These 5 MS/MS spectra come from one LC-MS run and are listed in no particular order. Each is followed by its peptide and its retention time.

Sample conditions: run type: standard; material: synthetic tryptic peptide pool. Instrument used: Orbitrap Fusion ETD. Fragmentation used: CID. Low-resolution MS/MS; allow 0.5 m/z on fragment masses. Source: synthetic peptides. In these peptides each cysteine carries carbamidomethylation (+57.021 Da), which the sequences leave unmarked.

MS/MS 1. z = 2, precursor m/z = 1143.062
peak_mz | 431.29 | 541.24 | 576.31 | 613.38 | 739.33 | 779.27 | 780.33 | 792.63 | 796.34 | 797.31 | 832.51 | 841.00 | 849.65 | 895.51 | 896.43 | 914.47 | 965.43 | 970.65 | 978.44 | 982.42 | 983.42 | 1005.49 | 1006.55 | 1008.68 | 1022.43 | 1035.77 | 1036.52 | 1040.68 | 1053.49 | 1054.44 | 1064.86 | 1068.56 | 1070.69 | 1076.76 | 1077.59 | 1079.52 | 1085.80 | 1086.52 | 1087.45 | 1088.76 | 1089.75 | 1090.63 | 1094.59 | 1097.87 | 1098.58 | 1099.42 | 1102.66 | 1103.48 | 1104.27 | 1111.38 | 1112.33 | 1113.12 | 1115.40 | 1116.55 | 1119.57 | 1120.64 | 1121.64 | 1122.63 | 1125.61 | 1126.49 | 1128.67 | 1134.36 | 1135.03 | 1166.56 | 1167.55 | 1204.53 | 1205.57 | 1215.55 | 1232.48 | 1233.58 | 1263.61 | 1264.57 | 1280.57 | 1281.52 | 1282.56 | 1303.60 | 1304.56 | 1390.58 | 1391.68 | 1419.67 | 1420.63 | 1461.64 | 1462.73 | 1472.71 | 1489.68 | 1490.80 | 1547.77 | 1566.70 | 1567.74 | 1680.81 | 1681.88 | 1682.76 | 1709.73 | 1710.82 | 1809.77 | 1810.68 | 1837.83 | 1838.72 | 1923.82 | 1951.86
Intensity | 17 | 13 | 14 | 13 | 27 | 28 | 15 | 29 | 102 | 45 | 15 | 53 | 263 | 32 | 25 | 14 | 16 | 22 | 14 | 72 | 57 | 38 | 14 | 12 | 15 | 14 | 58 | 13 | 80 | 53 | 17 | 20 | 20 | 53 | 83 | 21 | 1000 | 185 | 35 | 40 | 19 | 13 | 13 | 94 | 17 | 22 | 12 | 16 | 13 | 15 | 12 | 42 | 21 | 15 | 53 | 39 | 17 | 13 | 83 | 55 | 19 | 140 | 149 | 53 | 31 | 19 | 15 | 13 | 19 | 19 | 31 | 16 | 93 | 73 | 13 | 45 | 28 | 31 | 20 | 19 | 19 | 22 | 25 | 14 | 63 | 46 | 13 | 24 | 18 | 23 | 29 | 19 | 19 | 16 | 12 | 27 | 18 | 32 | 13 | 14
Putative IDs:
1. DVMLENFRNLASVGYQLCR (99%)
Ions assigned: {"y18++": 1085.80, "y14++": 849.65, "precursor-NH3++": 1135.03, "precursor-H2O++": 1134.36, "y6": 796.34, "y11": 1280.57, "y9": 1053.49, "y11 M+1": 1281.52, "y8": 982.42, "b13": 1489.68, "y8 M+1": 983.42, "y9 M+1": 1054.44, "y10": 1166.56, "b9": 1119.57, "b13 M+1": 1490.80, "y6 M+1": 797.31, "b11": 1303.60, "b9 M+1": 1120.64, "b8": 1005.49, "y7": 895.51, "y11-NH3": 1263.61, "y10 M+1": 1167.55, "b12": 1390.58, "a15": 1681.88, "y6-NH3": 779.27, "b11 M+1": 1304.56, "y5": 739.33, "y13-NH3": 1566.70, "y14-NH3": 1680.81, "a13": 1461.64, "y16++": 970.65, "b12 M+1": 1391.68, "y13-NH3 M+1": 1567.74, "y11-NH3 M+1": 1264.57, "y6-NH3 M+1": 780.33, "b8 M+1": 1006.55}
tR = 49.2 min

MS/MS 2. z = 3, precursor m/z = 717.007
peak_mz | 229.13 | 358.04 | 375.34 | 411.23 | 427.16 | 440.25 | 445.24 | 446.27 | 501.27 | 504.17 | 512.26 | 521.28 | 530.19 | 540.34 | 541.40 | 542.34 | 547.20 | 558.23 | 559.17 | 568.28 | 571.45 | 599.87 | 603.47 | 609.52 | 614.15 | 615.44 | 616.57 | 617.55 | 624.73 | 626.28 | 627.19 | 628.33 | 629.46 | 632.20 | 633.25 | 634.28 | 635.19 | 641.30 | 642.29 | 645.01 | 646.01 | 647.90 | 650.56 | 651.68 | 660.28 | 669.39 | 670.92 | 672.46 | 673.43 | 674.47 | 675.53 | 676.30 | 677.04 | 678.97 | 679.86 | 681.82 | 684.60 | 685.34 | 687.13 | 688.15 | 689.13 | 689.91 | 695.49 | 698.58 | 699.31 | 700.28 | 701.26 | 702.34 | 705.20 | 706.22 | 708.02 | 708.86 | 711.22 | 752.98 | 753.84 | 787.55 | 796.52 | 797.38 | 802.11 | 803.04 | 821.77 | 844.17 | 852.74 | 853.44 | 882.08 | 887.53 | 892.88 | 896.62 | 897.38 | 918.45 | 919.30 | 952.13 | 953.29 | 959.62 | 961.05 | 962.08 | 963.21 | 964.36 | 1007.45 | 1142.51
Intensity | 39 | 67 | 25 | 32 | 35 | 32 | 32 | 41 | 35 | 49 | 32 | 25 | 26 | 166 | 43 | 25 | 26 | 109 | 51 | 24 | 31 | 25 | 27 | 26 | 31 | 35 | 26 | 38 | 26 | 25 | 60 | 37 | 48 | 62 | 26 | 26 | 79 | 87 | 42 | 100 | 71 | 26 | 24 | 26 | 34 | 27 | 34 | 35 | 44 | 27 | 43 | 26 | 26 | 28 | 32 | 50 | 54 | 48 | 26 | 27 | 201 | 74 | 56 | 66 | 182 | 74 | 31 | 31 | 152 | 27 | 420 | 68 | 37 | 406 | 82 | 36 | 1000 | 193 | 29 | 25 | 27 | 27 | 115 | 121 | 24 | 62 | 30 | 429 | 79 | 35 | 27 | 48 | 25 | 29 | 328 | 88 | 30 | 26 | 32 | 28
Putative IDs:
1. DLESLSPREDPEM[+15.9949]STALSR (99%)
Ions assigned: {"y14++": 796.52, "y16++": 896.62, "y13++": 752.98, "y17++": 961.05, "b5-H2O": 540.34, "y15++ or b15++": 852.74, "b5": 558.23, "b6": 645.01, "y17+++": 641.30, "b5 M+1": 559.17, "b5-H2O M+1": 541.40, "y4": 446.27, "b2": 229.13, "b4": 445.24, "y9": 1007.45, "b10": 1142.51, "y6": 634.28, "y5": 547.20}
tR = 31.3 min

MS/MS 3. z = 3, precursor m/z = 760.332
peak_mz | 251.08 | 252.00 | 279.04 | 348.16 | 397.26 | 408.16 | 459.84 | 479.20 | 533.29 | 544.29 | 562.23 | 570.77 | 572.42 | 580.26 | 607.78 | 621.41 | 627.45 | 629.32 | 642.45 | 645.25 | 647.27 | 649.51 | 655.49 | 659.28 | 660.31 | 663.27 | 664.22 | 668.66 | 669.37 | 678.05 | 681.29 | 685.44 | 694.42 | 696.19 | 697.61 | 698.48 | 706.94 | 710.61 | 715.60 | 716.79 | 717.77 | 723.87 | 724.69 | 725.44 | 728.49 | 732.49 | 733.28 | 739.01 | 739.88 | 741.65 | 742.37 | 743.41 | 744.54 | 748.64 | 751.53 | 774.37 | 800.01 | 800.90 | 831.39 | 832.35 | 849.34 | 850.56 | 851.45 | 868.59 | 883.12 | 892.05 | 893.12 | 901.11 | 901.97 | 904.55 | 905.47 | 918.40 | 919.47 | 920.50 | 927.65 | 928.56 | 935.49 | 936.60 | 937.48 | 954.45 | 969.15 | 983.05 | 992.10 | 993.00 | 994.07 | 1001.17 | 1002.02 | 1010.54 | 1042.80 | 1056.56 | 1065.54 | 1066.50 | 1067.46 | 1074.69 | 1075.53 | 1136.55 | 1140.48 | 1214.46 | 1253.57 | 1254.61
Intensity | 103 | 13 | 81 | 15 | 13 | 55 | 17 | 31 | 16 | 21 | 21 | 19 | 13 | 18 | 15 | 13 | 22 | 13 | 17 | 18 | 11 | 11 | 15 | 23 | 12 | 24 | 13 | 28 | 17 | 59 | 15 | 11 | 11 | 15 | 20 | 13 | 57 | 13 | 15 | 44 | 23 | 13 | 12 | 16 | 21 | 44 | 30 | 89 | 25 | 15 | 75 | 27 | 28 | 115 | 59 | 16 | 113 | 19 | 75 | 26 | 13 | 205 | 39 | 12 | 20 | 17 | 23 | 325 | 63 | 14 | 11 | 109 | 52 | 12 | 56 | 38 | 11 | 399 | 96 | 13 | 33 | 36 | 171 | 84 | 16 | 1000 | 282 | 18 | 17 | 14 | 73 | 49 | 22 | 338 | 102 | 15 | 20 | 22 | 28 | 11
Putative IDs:
1. MFEATTWEM[+15.9949]AFSGDDFHIK (99%)
Ions assigned: {"y17++": 1001.17, "y16++": 936.60, "y18++": 1074.69, "y15++": 901.11, "y14++": 850.56, "y17-H2O++": 992.10, "y13++": 800.01, "y8": 918.40, "a2": 251.08, "b2": 279.04, "y7": 831.39, "y9": 1065.54, "y12++": 706.94, "b3": 408.16, "y8 M+1": 919.47, "y9 M+1": 1066.50, "b4": 479.20, "y7 M+1": 832.35, "b6-H2O": 663.27, "y5": 659.28, "b10": 1214.46, "b5-H2O": 562.23, "y4": 544.29, "b6-H2O M+1": 664.22, "y5 M+1": 660.31}
tR = 48.2 min

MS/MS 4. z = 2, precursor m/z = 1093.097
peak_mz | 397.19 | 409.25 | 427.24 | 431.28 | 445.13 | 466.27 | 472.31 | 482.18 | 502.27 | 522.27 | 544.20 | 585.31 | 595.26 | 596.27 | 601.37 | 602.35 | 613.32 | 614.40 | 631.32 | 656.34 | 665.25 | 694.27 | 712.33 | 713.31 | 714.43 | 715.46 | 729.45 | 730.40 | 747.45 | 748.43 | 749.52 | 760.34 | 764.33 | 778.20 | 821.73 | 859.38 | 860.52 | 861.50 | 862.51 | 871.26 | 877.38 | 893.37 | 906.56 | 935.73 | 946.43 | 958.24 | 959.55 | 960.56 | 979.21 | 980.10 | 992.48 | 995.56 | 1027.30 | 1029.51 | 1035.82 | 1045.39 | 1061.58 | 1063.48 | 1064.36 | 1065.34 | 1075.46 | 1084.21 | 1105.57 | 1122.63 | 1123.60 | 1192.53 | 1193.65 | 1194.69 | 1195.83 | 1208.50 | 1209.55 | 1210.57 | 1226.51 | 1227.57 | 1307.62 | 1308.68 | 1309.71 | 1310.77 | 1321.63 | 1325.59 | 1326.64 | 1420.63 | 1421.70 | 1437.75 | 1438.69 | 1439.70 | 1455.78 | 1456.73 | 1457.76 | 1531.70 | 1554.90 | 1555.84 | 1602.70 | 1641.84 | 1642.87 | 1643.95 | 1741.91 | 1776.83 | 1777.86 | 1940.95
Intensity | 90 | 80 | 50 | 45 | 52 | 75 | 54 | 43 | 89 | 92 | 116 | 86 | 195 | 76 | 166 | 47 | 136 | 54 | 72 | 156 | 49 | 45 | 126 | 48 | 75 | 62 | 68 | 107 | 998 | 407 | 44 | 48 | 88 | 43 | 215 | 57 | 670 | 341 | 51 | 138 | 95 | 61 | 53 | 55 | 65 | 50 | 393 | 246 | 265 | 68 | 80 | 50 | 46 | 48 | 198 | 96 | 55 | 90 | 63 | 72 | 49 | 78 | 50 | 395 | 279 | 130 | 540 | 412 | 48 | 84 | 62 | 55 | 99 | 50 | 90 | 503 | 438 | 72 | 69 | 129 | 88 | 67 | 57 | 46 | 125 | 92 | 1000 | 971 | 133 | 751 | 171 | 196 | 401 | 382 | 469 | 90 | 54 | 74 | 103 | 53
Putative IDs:
1. DISEVSVFDAYVLPKLYVK (99%)
Ions assigned: {"y12": 1455.78, "y6": 747.45, "y12 M+1": 1456.73, "y7": 860.52, "y10": 1193.65, "y11": 1308.68, "y14 M+1": 1642.87, "y11 M+1": 1309.71, "y10 M+1": 1194.69, "y6 M+1": 748.43, "y9": 1122.63, "y8": 959.55, "y14": 1641.84, "y7 M+1": 861.50, "y9 M+1": 1123.60, "y17++": 979.21, "y8 M+1": 960.56, "y14++": 821.73, "y18++": 1035.82, "y13 M+1": 1555.84, "y13": 1554.90, "y15++": 871.26, "b6-H2O": 613.32, "b12": 1325.59, "b7-H2O": 712.33, "b13": 1438.69, "b5": 544.20, "b7 or y6-NH3": 730.40, "b11": 1226.51, "b10-H2O": 1045.39, "b8": 877.38, "y4": 522.27, "b13 M+1": 1439.70, "b10": 1063.48, "b12-H2O": 1307.62, "b12 M+1": 1326.64, "b11-H2O": 1208.50, "y3": 409.25, "b9": 992.48, "precursor-H2O++": 1084.21, "b16": 1776.83, "b6": 631.32, "y6-H2O": 729.45, "b13-H2O": 1420.63, "b10 M+1": 1064.36, "b11-H2O M+1": 1209.55, "b8-H2O": 859.38, "b13-H2O M+1": 1421.70, "b6-H2O M+1": 614.40, "b4": 445.13, "b11 M+1": 1227.57, "b4-H2O": 427.24, "y9-NH3": 1105.57, "y12-H2O": 1437.75}
tR = 54.9 min

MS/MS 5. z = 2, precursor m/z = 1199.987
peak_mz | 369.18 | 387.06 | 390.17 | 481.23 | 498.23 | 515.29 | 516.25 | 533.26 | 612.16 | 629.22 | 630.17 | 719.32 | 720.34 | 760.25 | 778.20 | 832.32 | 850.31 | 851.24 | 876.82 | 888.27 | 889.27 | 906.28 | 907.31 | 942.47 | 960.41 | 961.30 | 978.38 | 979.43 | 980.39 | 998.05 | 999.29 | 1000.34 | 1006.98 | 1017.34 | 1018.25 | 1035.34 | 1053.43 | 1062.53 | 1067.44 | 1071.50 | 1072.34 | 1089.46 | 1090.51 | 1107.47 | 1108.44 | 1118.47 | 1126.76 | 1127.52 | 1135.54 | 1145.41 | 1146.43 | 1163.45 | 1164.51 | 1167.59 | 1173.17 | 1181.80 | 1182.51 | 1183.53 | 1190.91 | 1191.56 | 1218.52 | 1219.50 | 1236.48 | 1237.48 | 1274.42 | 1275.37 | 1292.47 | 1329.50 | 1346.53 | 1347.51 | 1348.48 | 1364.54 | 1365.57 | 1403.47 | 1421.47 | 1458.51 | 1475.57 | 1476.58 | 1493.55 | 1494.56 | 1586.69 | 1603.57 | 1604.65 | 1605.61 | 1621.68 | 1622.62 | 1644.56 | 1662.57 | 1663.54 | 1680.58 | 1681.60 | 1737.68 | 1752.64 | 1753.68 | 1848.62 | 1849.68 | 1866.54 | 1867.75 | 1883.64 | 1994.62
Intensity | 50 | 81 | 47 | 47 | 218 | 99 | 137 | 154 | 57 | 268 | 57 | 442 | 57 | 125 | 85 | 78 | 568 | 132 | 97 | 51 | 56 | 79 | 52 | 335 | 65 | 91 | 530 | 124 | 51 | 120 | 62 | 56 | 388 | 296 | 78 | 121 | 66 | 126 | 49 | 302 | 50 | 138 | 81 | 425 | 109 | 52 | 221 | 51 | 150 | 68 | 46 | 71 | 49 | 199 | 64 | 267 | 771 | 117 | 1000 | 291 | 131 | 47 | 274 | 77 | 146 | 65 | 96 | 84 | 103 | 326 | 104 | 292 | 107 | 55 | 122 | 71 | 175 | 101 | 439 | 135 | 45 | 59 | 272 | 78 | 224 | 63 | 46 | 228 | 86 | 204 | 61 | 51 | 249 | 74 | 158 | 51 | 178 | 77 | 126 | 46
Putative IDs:
1. EQEEMMQEQEEKMGEQEEK (99%)
Ions assigned: {"precursor-H2O++": 1190.91, "y7": 850.31, "y8": 978.38, "y6": 719.32, "y12": 1493.55, "y9": 1107.47, "y16++": 1006.98, "y15++": 942.47, "y11-NH3": 1347.51, "y17++": 1071.50, "b8-H2O": 1017.34, "y11": 1364.54, "y10": 1236.48, "y13-NH3": 1604.65, "b5-H2O": 629.22, "y14": 1752.64, "b13-H2O": 1662.57, "y13": 1621.68, "b4-H2O": 498.23, "b13": 1680.58, "b15": 1866.54, "y12-H2O": 1475.57, "b15-H2O": 1848.62, "y4": 533.26, "y18++": 1135.54, "b10-H2O": 1274.42, "y9-H2O": 1089.46, "b4 or y4-NH3": 516.25, "y12 M+1": 1494.56, "y7 M+1": 851.24, "y10-H2O": 1218.52, "b17++ or y17-H2O++": 1062.53, "y15": 1883.64, "b6-H2O": 760.25, "y8 M+1": 979.43, "b11": 1421.47, "b8": 1035.34, "b16++ or y16-H2O++": 998.05, "y9 M+1": 1108.44, "y11 M+1": 1365.57, "y11-NH3 M+1": 1348.48, "y11-H2O": 1346.53, "y4-H2O": 515.29, "y14++": 876.82, "b10": 1292.47, "y8-NH3": 961.30, "b6": 778.20, "y9-H2O M+1": 1090.51, "b3": 387.06, "b7": 906.28, "y13-NH3 M+1": 1605.61, "y7-H2O": 832.32, "y10 M+1": 1237.48, "y14 M+1": 1753.68, "b9": 1163.45, "b9-H2O": 1145.41, "y8-H2O": 960.41, "y13 M+1": 1622.62, "b13 M+1": 1681.60, "y13-H2O": 1603.57, "y6 M+1": 720.34, "b7-NH3": 889.27, "b11-H2O": 1403.47, "b7 M+1": 907.31, "b14": 1737.68, "b7-H2O": 888.27, "b3-H2O": 369.18, "b9 M+1": 1164.51}
tR = 23.8 min